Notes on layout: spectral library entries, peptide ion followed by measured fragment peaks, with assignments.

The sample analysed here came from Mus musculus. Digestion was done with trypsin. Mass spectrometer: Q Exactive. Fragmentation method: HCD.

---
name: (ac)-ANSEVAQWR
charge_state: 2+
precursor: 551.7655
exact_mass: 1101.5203
data:
  560.293: 100  # y(4)
  110.071: 100
  86.097: 87
  659.361: 85  # y(5)
  204.329: 71
  875.435: 65  # y(7)
  252.109: 56
  523.261: 53
  175.118: 45  # y(1)
  86.060: 37  # a(1)
  84.081: 31
  438.173: 31
  228.097: 29  # b(2)
  788.404: 27  # y(6)
  129.102: 26
  301.114: 25
  104.107: 24
  141.065: 24
  361.197: 19  # y(2)
  244.092: 19
  489.256: 19  # y(3)
  102.055: 17  # Imm-E
  210.087: 16  # b(2)-H2O
  101.071: 16  # Imm-Q
  297.119: 16  # b(3)-H2O
  84.045: 14  # Imm-E-H2O
  147.113: 13
  344.171: 13  # y(2)-NH3
  421.146: 13
  157.133: 12
  399.150: 12
  183.076: 12
  129.066: 12
  182.092: 12
  211.071: 11  # b(2)-NH3
  506.234: 11
  136.075: 11
  427.143: 11  # b(4)-NH3
  217.082: 10
  534.224: 10
  363.138: 10
  165.066: 10
  381.138: 10
  158.092: 10  # y(1)-NH3
  200.102: 9  # a(2)
  279.108: 9
  87.056: 9  # Imm-N
  302.873: 9
  113.071: 8
  120.081: 8
  207.087: 8
  202.082: 8
  154.097: 8
  391.124: 8
  426.161: 8  # b(4)-H2O
  130.086: 8
  143.118: 8
  315.130: 8  # b(3)
  235.082: 7
  409.136: 7
  652.413: 7
  169.061: 7
  283.104: 7
  484.323: 7
  155.081: 7
  770.392: 7  # y(6)-H2O
  280.092: 6
  989.478: 6  # y(8)
  173.128: 6
  308.170: 6
  252.096: 6
  157.061: 6
  270.108: 6
  187.144: 6
  299.171: 6  # internal VAQ
  201.123: 5
  199.070: 5
  298.139: 5  # internal SEV-H2O
  449.212: 5
  88.040: 5
  316.149: 5  # internal SEV
  422.213: 5
  189.086: 5
  155.092: 5
  414.197: 5
  472.231: 5  # y(3)-NH3
  857.427: 5  # y(7)-H2O
  262.082: 5
  444.171: 4  # b(4)
  252.122: 4
  159.091: 4  # Imm-W
  560.243: 4
  972.451: 4  # y(8)-NH3
  258.145: 4
  171.112: 4
  139.087: 4
  298.104: 4  # b(3)-NH3
  533.246: 4
  141.102: 4
  112.087: 4  # Imm-R-NH3
Probability: 0.85